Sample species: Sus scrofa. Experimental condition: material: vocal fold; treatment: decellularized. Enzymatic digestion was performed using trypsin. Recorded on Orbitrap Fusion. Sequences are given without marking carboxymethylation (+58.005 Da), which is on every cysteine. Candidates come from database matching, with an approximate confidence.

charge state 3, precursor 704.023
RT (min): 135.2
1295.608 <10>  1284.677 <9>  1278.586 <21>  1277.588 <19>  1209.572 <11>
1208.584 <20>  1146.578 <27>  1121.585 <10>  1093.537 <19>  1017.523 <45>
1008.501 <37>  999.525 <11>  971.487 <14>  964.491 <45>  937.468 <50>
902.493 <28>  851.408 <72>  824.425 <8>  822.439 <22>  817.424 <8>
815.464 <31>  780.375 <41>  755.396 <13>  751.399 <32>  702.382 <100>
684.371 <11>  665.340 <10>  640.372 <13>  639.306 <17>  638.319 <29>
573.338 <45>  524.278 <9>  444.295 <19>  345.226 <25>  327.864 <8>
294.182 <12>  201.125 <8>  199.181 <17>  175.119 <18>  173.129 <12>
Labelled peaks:
175.119 → y1
345.226 → y3
444.295 → y4
573.338 → y5
702.382 → y6
815.464 → y7
902.493 → y8
1017.523 → y9
1146.578 → y10
665.340 → b5
780.375 → b6
851.408 → b7
964.491 → b8
1093.537 → b9
1295.608 → b11
684.371 → y6-H2O
999.525 → y9-H2O
1277.588 → b11-H2O
1278.586 → b11-NH3
173.129 → internal SL-CO
201.125 → internal SL
Rank 1: FRDFVDALEDSLEEVAVR (confident, 99%)
Modified residues: none
Molecular formula: C93H144N24O32
Explained intensity: 65%
Bond coverage: 12 of 17
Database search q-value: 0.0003
Precursor neutral mass: 2109.047 Da